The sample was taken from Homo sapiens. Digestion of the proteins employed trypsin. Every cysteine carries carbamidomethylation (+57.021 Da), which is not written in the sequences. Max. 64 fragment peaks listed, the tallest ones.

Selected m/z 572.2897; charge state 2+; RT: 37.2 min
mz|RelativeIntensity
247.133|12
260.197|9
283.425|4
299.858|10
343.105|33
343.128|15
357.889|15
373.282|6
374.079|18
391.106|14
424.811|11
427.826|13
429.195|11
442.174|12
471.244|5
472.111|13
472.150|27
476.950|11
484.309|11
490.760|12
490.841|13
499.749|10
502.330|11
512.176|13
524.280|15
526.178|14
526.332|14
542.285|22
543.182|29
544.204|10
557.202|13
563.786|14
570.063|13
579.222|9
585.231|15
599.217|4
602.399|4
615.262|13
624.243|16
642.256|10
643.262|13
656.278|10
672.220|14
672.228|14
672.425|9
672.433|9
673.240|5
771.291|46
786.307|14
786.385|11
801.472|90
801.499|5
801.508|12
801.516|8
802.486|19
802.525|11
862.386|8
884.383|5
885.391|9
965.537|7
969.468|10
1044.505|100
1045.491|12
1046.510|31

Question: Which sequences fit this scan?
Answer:
1. VY[Phospho]EAVELLK | 0.99

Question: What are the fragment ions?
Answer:
mz,ion
260.197,y2+
373.282,y3+
502.330,y4+
672.433,y6+
801.472,y7+
1044.505,y8+
343.105,b2+
472.150,b3+
543.182,b4+
642.256,b5+
771.291,b6+
884.383,b7+
484.309,y4-H2O+
624.243,b5-H2O+
563.786,precursor-NH3++

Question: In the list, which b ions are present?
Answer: b2, b3, b4, b5, b6 and b7.

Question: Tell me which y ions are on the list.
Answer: y2, y3, y4, y6, y7 and y8.